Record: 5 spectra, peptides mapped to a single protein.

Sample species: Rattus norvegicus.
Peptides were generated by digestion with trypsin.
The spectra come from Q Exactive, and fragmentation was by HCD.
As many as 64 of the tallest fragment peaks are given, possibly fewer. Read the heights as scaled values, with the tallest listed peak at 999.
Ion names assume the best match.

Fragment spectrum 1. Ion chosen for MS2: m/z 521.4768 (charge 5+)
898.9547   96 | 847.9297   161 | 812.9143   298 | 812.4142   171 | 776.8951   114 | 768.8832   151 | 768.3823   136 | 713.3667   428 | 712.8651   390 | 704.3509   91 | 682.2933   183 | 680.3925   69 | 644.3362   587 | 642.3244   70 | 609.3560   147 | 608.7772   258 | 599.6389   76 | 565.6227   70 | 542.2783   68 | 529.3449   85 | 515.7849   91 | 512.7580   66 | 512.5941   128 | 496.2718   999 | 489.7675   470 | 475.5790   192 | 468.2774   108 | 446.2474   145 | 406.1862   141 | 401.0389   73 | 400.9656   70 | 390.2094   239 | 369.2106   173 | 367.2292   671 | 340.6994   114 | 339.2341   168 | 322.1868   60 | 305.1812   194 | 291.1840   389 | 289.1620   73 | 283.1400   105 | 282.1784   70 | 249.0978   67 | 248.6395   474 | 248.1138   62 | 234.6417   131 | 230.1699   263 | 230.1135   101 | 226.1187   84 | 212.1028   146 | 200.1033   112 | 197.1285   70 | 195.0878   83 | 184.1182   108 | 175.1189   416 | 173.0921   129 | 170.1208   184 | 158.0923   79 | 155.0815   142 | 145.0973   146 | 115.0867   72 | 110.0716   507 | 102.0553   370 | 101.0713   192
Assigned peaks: 175.1189 y1, 529.3449 y4, 515.7849 y8^2, 644.3362 y11^2, 712.8651 y12^2, 475.5790 y12^3, 776.8951 y13^2, 812.4142 y14^2, 847.9297 y15^2, 565.6227 y15^3, 367.2292 b1, 184.1182 b1^2, 496.2718 b2, 248.6395 b2^2, 609.3560 b3, 305.1812 b3^2, 680.3925 b4, 340.6994 b4^2, 369.2106 b5^2, 158.0923 y1-NH3, 704.3509 y12-NH3^2, 768.3823 y13-NH3^2, 446.2474 b7-H2O^2, 339.2341 a1, 468.2774 a2, 145.0973 internal AT-CO, 155.0815 internal AT-H2O, 173.0921 internal AT, 195.0878 internal HG, 200.1033 internal AQ, 212.1028 internal GAT-H2O, 230.1135 internal GAT, 101.0713 imm. Q, 102.0553 imm. E, 110.0716 imm. H, 230.1699 whole tag, 713.3667 y12^2+i, 768.8832 y13-NH3^2+i, 812.9143 y14^2+i
Putative peptide: (tmt)-HELAGATAAQHGAESEREQLLR
Probability correct: 0.99

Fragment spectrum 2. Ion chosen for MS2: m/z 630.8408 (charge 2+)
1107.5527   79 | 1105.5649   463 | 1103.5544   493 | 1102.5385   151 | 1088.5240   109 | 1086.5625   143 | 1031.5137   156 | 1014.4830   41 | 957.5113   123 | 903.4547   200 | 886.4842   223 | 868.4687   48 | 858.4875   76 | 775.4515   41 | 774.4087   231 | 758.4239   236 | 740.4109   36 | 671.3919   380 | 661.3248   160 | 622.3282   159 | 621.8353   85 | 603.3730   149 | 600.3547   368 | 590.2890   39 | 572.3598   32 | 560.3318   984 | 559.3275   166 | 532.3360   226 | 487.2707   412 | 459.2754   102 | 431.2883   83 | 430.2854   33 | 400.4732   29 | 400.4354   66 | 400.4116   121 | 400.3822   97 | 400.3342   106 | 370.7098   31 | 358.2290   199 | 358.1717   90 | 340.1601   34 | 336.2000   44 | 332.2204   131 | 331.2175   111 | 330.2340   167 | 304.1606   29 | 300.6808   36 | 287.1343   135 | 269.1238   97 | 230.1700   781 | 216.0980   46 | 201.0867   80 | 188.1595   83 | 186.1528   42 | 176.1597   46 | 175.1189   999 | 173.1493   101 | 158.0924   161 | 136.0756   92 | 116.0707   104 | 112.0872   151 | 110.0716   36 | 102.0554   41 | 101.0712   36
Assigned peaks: 175.1189 y1, 304.1606 y2, 590.2890 y5, 661.3248 y6, 774.4087 y7, 903.4547 y8, 358.2290 b1, 487.2707 b2, 600.3547 b3, 671.3919 b4, 758.4239 b5, 886.4842 b6, 957.5113 b7, 1086.5625 b8, 158.0924 y1-NH3, 287.1343 y2-NH3, 358.1717 y3-NH3, 740.4109 b5-H2O, 868.4687 b6-H2O, 330.2340 a1, 459.2754 a2, 572.3598 a3, 858.4875 a6, 621.8353 prec-H2O^2, 622.3282 prec-NH3^2, 201.0867 internal AE, 216.0980 internal SQ, 101.0712 imm. Q, 102.0554 imm. E, 112.0872 imm. R-NH3, 230.1700 whole tag
Putative peptide: (tmt)-QELASQAER
Probability correct: 0.99

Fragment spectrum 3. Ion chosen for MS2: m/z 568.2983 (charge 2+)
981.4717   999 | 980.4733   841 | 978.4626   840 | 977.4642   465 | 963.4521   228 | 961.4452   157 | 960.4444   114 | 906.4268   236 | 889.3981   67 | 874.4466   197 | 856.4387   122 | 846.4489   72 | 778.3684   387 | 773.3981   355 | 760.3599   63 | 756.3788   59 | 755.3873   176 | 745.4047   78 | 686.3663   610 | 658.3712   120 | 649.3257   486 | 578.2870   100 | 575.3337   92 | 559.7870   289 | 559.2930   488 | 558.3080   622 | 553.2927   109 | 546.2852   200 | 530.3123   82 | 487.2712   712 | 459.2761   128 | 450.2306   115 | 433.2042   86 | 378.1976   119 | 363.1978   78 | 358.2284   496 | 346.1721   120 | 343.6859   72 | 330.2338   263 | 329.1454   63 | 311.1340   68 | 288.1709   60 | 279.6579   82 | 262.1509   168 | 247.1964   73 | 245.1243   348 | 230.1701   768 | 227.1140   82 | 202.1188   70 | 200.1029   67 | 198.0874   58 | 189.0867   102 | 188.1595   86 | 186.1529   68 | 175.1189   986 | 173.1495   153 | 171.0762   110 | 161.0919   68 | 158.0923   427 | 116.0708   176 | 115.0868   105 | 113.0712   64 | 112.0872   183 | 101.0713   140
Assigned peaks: 175.1189 y1, 262.1509 y2, 363.1978 y3, 450.2306 y4, 578.2870 y5, 649.3257 y6, 778.3684 y7, 358.2284 b1, 487.2712 b2, 558.3080 b3, 686.3663 b4, 773.3981 b5, 874.4466 b6, 158.0923 y1-NH3, 245.1243 y2-NH3, 346.1721 y3-NH3, 433.2042 y4-NH3, 760.3599 y7-H2O, 755.3873 b5-H2O, 756.3788 b5-NH3, 856.4387 b6-H2O, 330.2338 a1, 459.2761 a2, 530.3123 a3, 658.3712 a4, 745.4047 a5, 846.4489 a6, 559.2930 prec-H2O^2, 559.7870 prec-NH3^2, 161.0919 internal ST-CO, 171.0762 internal ST-H2O, 189.0867 internal ST, 200.1029 internal AQ, 311.1340 internal EAQ-H2O, 329.1454 internal EAQ, 101.0713 imm. Q, 112.0872 imm. R-NH3, 230.1701 whole tag
Putative peptide: (tmt)-QEAQSTSR
Probability correct: 0.99

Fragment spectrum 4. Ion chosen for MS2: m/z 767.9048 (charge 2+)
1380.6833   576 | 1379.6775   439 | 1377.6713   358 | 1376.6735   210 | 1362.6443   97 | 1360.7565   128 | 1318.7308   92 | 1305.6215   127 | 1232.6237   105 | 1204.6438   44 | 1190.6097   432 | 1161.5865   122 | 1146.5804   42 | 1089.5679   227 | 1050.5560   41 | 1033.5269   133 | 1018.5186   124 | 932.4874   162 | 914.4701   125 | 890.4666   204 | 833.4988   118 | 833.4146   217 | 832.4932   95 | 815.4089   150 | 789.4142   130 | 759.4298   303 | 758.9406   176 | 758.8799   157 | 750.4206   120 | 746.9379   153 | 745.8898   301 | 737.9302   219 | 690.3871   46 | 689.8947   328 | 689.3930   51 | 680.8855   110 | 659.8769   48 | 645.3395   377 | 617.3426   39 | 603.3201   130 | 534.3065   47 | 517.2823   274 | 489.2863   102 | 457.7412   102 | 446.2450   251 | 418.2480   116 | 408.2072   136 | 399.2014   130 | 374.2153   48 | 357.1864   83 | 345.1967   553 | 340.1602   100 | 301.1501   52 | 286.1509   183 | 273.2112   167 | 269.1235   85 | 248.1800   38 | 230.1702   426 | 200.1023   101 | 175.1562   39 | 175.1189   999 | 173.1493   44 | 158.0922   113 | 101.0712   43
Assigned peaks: 175.1189 y1, 374.2153 y3, 603.3201 y5, 789.4142 y7, 890.4666 y8, 1018.5186 y9, 1089.5679 y10, 1190.6097 y11, 345.1967 b1, 446.2450 b2, 517.2823 b3, 645.3395 b4, 833.4146 b6, 932.4874 b7, 1033.5269 b8, 1161.5865 b9, 1232.6237 b10, 158.0922 y1-NH3, 286.1509 y2-NH3, 357.1864 y3-NH3, 815.4089 b6-H2O, 914.4701 b7-H2O, 418.2480 a2, 489.2863 a3, 617.3426 a4, 200.1023 internal AQ, 301.1501 internal TAQ, 101.0712 imm. Q, 230.1702 whole tag
Putative peptide: (tmt)-DTAQTSVTQAQR
Probability correct: 0.99

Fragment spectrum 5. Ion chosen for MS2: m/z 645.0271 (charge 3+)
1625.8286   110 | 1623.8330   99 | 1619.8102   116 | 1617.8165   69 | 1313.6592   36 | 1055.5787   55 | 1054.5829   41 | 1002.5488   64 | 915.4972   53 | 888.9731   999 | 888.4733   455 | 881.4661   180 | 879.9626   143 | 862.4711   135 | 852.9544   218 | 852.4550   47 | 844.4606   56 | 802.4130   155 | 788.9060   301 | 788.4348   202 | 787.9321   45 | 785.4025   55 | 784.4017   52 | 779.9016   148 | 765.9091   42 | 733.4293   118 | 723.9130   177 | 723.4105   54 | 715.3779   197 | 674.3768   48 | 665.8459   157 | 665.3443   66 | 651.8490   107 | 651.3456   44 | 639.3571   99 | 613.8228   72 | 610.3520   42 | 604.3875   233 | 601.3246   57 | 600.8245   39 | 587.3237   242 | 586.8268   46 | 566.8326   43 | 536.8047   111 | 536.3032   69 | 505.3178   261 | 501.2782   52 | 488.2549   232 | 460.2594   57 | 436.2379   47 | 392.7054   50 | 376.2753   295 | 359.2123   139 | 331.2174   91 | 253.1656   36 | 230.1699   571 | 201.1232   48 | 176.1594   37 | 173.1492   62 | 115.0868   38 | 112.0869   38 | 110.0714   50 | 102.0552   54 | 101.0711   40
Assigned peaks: 376.2753 y1, 505.3178 y2, 253.1656 y2^2, 604.3875 y3, 733.4293 y4, 862.4711 y5, 723.4105 y10^2, 787.9321 y11^2, 359.2123 b1, 488.2549 b2, 587.3237 b3, 715.3779 b4, 802.4130 b5, 915.4972 b6, 536.3032 b7^2, 600.8245 b8^2, 665.3443 b9^2, 844.4606 y5-H2O, 501.2782 y6-NH3^2, 784.4017 b5-H2O, 331.2174 a1, 460.2594 a2, 101.0711 imm. Q, 102.0552 imm. E, 112.0869 imm. R-NH3, 230.1699 whole tag, 601.3246 b8^2+i
Putative peptide: (tmt)-EEVQSLREEVEK(tmt)
Probability correct: 0.99

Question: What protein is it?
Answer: Nuclear mitotic apparatus protein 1 (Numa1, F1LW91).